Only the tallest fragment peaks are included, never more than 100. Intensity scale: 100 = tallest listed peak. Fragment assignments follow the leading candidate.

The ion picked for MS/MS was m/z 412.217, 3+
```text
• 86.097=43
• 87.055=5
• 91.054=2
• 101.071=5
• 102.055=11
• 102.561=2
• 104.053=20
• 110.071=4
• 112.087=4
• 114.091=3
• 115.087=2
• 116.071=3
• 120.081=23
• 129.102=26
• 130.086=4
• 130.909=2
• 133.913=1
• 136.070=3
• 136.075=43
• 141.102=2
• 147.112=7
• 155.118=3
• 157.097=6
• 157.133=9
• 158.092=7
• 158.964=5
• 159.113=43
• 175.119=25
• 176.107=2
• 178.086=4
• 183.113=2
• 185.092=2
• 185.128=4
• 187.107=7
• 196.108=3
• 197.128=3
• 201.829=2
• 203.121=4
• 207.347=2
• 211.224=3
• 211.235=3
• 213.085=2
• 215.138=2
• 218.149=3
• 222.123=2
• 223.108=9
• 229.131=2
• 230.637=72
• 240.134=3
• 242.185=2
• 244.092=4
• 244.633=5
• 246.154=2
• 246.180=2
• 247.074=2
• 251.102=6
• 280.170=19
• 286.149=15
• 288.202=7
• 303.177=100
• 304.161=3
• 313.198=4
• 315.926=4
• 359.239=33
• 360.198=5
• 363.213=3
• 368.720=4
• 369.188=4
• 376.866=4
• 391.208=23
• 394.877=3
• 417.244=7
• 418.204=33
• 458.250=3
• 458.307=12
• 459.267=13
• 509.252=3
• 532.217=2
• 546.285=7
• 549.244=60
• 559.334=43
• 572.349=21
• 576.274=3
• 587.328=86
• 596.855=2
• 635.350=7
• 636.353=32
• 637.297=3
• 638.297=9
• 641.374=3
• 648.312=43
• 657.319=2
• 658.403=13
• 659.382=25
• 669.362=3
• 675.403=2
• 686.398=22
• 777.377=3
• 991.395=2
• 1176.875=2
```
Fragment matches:
y1: 175.119
y2: 303.177
y3: 418.204
y4: 549.244
y5: 648.312
b3: 391.208
b3++: 196.108
b4++: 244.633
b5: 587.328
b6: 686.398
y1-NH3: 158.092
y2-NH3: 286.149
y4-NH3: 532.217
a3: 363.213
a5: 559.334
a6: 658.403
internal-SP-CO: 157.097
internal-SP: 185.092
internal-PV: 197.128
internal-DQ: 244.092
internal-MD: 247.074
immonium Q: 101.071
immonium M: 104.053
immonium R-NH3: 112.087
immonium F: 120.081
Peptide call: FRSPVVMDQR [firm]
Modifications: none | Bonds covered: 7 of 9 | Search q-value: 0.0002 | From protein: DUF432 domain-containing protein (NVIE_000120, A0A060HBN5) | Species: Nitrososphaera viennensis | Measured neutral mass: 1233.629 Da | Residues whose order the peaks leave open: F1-S3

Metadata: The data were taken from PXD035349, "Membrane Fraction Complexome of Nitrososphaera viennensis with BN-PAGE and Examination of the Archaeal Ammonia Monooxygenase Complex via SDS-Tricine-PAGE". The biological material was derived from Nitrososphaera viennensis EN76. Conditions of this sample: strain: EN76; material: membrane fraction; medium: freshwater medium with ammonium chloride and pyruvate; setting: continuous bioreactor culture; extract: n-dodecyl-beta-D-maltoside solubilised membrane proteins, gel bands. Proteolytic enzyme: trypsin. The measurements were made on Q Exactive HF. Fragment m/z values are singly charged equivalents where a charge could be assigned, and as recorded otherwise.